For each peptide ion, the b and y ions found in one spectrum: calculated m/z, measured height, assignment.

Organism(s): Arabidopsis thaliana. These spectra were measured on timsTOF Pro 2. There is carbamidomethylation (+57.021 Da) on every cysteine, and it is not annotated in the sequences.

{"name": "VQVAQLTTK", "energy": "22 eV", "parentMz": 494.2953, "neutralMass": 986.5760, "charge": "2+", "MZ": [228.1343, 248.1605, 327.2027, 349.2082, 590.3508, 661.3879, 740.4301, 760.4564, 888.5149], "height": [88, 69, 62, 72, 52, 67, 47, 100, 38], "annotation": ["b2", "y2", "b3", "y3", "y5", "y6", "b7", "y7", "y8"]}

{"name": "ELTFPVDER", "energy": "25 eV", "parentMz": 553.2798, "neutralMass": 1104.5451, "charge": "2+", "MZ": [243.1339, 304.1616, 344.1816, 419.1885, 491.2500, 518.2569, 588.3028, 615.3097, 762.3781, 863.4258], "height": [72, 15, 30, 24, 15, 21, 16, 100, 15, 28], "annotation": ["b2", "y2", "b3", "y3", "b4", "y4", "b5", "y5", "y6", "y7"]}

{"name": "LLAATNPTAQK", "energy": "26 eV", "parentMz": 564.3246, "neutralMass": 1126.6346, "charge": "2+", "MZ": [227.1754, 298.2125, 346.2085, 369.2496, 470.2973, 544.3090, 658.3519, 759.3995, 830.4366, 901.4738, 1014.5579], "height": [60, 91, 43, 55, 50, 20, 46, 39, 70, 100, 23], "annotation": ["b2", "b3", "y3", "b4", "b5", "y5", "y6", "y7", "y8", "y9", "y10"]}

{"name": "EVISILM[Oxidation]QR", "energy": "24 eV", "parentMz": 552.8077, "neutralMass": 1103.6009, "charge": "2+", "MZ": [450.2129, 563.2970, 676.3810, 763.4131, 876.4971], "height": [84, 100, 99, 90, 45], "annotation": ["y3", "y4", "y5", "y6", "y7"]}

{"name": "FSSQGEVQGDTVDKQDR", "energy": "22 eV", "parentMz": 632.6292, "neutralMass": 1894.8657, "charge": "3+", "MZ": [450.1983, 546.2994, 581.2784, 630.8126, 636.2624, 723.8446, 735.3308, 760.3948, 787.8739, 831.3899, 861.4424, 874.9059, 1033.4908, 1161.5494], "height": [35, 40, 50, 100, 45, 67, 28, 49, 35, 43, 69, 24, 52, 44], "annotation": ["b4", "y4", "y10++", "y11++", "b6", "y13++", "b7", "y6", "y14++", "y15++", "y7", "y16++", "y9", "y10"]}

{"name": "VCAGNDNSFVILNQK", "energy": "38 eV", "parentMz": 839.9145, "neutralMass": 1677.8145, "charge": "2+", "MZ": [260.1064, 331.1435, 389.2143, 502.2079, 502.2984, 615.3824, 617.2348, 714.4509, 731.2777, 818.3098, 861.5193, 948.5513, 1062.5942, 1064.4465, 1177.5306, 1177.6212, 1290.6147, 1291.6641, 1348.6855, 1419.7227], "height": [43, 59, 100, 33, 63, 30, 12, 55, 29, 53, 31, 35, 20, 15, 79, 16, 40, 39, 35, 50], "annotation": ["b2", "b3", "y3", "b5", "y4", "y5", "b6", "y6", "b7", "b8", "y7", "y8", "y9", "b10", "b11", "y10", "b12", "y11", "y12", "y13"]}

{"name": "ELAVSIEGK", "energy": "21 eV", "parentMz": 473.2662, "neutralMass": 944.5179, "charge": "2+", "MZ": [204.1343, 446.2609, 533.2930, 632.3614, 703.3985, 742.3981, 816.4825], "height": [98, 89, 86, 81, 100, 48, 91], "annotation": ["y2", "y4", "y5", "y6", "y7", "b7", "y8"]}

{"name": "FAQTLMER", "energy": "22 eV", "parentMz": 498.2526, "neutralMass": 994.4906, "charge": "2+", "MZ": [347.1714, 435.2020, 548.2861, 649.3338, 777.3923], "height": [67, 100, 97, 62, 68], "annotation": ["b3", "y3", "y4", "y5", "y6"]}

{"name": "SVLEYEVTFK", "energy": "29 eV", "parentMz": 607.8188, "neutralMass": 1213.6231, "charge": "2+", "MZ": [395.2289, 429.2344, 623.3399, 786.4033, 915.4458, 1028.5299], "height": [100, 85, 83, 57, 35, 53], "annotation": ["y3", "b4", "y5", "y6", "y7", "y8"]}